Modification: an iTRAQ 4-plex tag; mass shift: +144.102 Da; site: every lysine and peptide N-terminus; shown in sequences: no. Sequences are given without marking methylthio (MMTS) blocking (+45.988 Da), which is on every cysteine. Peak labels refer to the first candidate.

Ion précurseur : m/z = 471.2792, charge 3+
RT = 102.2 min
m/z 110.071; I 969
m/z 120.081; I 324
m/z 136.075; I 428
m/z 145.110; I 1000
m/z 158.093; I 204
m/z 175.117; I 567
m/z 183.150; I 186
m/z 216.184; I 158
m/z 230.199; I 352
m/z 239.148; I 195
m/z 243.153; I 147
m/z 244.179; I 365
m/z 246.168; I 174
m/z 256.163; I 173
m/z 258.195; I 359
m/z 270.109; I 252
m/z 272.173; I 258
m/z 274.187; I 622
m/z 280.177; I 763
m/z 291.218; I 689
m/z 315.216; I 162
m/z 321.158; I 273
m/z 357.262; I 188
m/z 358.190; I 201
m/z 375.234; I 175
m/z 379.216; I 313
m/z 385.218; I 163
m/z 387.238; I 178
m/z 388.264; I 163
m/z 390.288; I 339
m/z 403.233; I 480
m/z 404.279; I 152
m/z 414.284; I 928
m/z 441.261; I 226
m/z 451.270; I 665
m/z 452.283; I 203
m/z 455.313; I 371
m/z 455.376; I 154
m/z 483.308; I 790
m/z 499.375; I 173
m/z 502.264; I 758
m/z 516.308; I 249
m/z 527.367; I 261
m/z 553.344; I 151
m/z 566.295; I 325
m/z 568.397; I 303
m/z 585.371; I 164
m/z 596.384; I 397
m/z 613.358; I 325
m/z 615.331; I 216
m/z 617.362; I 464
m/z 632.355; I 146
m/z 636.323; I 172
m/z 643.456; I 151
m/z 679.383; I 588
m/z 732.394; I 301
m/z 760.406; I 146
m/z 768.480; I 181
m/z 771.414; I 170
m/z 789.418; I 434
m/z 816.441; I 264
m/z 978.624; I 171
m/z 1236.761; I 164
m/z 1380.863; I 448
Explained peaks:
175.12: y1+
451.27: y3+
566.30: y4+
679.38: y5+
816.44: y6+
258.20: b1+
315.22: b2+
483.31: b4+
596.38: b5+
158.09: y1-NH3+
321.16: y2-NH3+
230.20: a1+
455.31: a4+
568.40: a5+
110.07: immonium H
136.08: immonium Y
145.11: intact tag
Interpretation: IGPALHLDLYR
Confidence: 99%
PTMs: only the fixed ones | Elemental formula: C63[13C]3H106N17[15N]O16 | Intensity explained: 37% | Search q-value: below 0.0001 | Neutral mass: 1410.816 Da

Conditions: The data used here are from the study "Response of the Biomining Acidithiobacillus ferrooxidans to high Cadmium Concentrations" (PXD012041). The sample was sourced from Acidithiobacillus ferrooxidans ATCC 53993. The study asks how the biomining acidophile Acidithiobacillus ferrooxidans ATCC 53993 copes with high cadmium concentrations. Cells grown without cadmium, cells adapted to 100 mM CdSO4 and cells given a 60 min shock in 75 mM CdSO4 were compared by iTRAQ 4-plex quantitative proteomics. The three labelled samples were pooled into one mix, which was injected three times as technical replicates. Conditions of this sample: strain: ATCC 53993; material: cells; itraq mix: control (114), adapted to 100 mM CdSO4 (115), 60 min shock in 75 mM CdSO4 (116). The protein sample was treated with trypsin for digestion. Acquisition was done on TripleTOF 5600.